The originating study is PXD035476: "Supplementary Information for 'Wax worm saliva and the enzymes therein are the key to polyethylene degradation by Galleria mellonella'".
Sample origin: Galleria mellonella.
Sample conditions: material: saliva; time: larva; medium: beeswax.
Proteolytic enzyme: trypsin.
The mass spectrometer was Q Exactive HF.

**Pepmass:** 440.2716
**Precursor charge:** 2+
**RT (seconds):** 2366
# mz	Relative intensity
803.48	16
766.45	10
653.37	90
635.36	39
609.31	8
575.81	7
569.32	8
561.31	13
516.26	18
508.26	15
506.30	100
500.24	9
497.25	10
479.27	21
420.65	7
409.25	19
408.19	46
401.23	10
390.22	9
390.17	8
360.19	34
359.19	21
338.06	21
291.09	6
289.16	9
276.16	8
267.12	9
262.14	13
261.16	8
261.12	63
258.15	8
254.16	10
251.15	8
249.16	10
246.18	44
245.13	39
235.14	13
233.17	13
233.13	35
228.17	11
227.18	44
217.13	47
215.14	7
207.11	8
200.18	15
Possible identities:
#1 LIFPYVK | 99%
Mods: none | Chemical formula: C46H70N8O9 | Monoisotopic mass: 878.5266 Da | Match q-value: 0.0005 | Observed mass: 878.529 Da | Residues whose order the peaks leave open: V6-K7
Ions assigned:
mz,ion
506.30,y4
653.37,y5
408.19,internal-FPY
246.18,y2
227.18,b2
360.19,internal-PYV
409.25,y3
228.17,y2-H2O
766.45,y6